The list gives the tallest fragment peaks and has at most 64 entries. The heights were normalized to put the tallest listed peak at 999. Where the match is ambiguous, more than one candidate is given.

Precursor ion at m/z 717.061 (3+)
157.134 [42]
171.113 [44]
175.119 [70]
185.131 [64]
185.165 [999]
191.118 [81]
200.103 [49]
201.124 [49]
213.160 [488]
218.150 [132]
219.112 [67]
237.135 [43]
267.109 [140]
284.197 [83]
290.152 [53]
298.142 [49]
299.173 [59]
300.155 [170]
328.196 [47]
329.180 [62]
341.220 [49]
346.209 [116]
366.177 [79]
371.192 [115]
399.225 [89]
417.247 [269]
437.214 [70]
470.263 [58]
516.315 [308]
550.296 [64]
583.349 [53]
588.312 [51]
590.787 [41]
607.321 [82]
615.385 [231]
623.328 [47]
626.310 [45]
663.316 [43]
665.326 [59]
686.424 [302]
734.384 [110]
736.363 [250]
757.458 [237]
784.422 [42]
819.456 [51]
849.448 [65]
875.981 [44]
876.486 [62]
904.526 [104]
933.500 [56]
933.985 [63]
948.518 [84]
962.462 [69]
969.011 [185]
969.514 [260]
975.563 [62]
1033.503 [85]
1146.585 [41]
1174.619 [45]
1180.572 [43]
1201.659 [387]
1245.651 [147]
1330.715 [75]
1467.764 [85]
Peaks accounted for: 157.134 [internal LA-CO], 171.113 [internal AV], 185.131 [internal LA], 185.165 [a2], 191.118 [internal AF-CO], 200.103 [internal AQ], 201.124 [y2-NH3], 213.160 [b2], 218.150 [y2], 219.112 [internal AF], 237.135 [internal VH], 267.109 [internal HE], 284.197 [b3], 290.152 [internal AFA], 298.142 [internal PEA], 299.173 [internal VAQ], 300.155 [internal LAD], 328.196 [y3-H2O], 329.180 [y3-NH3], 341.220 [internal AAVV], 346.209 [y3], 366.177 [internal VHE], 371.192 [internal ADLA], 399.225 [b4], 417.247 [y4], 437.214 [internal AVHE], 516.315 [y5], 583.349 [b6], 615.385 [y6], 623.328 [b12^2], 686.424 [y7], 734.384 [y14^2], 757.458 [y8], 875.981 [y17^2], 876.486 [y17^2 13C], 904.526 [y9], 933.500 [y18^2], 948.518 [b9], 969.011 [y19^2], 969.514 [y19^2 13C], 975.563 [y10], 1174.619 [b11], 1201.659 [y12], 1245.651 [b12], 1330.715 [y13], 1467.764 [y14]
Candidates:
- VLADLAVHEPEAFAAVVAQAK [very strong]
PTMs: none; Molecular formula: C98H157N25O29; Backbone bonds with an ion: 16 of 20; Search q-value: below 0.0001; Protein match: Large ribosomal subunit protein bL20 (rplT, A1B4C1); Observed mass: 2148.161 Da; Order taken from the database: V1-L2, L5-A6, P10-E11, A20-K21

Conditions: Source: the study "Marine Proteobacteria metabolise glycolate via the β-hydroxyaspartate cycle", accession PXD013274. Material from Paracoccus denitrificans PD1222 was analysed. The sample: strain: PD1222; material: cells; time: mid-exponential phase; extract: SDS lysate, tryptic peptides (SP3). Proteins were proteolysed with trypsin. Run on Q Exactive.